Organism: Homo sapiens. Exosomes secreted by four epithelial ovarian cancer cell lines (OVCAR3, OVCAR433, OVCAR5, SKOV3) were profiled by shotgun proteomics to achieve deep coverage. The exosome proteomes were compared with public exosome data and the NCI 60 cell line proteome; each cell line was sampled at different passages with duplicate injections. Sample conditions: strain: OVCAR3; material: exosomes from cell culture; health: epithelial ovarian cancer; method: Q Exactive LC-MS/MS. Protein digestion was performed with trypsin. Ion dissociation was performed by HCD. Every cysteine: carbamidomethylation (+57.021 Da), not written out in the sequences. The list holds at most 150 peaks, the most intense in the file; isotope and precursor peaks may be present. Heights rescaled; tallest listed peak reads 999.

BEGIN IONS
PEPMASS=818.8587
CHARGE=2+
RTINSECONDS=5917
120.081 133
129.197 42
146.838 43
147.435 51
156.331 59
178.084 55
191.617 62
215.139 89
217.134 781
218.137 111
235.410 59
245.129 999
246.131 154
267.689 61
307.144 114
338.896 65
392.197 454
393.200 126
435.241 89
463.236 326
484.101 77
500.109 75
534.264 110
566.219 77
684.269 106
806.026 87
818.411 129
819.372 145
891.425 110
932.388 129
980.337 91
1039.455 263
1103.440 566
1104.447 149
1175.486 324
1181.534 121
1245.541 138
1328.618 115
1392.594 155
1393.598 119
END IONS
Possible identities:
* PFFAAGNTFEM(ox)TCK (confident, 99%)
PTMs: oxidation on M11 | Theoretical neutral mass: 1635.7062 Da | Error: -2.0 ppm | Taxon: Homo sapiens | Measured neutral mass: 1635.703 Da | Order not fixed by the main ion series: P1-F2, G6-N7, T8-F9, E10-T12, C13-K14
Fragment matches: 307.144 = y2, 684.269 = y5, 932.388 = y7, 1103.440 = y9, 1245.541 = y11, 1392.594 = y12, 245.129 = b2, 392.197 = b3, 463.236 = b4, 534.264 = b5, 1039.455 = y9-CH4SO, 1181.534 = y11-CH4SO, 217.134 = a2, 435.241 = a4, 120.081 = F immonium, 218.137 = a2 M+1, 246.131 = b2 M+1, 393.200 = b3 M+1, 1104.447 = y9 M+1, 1393.598 = y12 M+1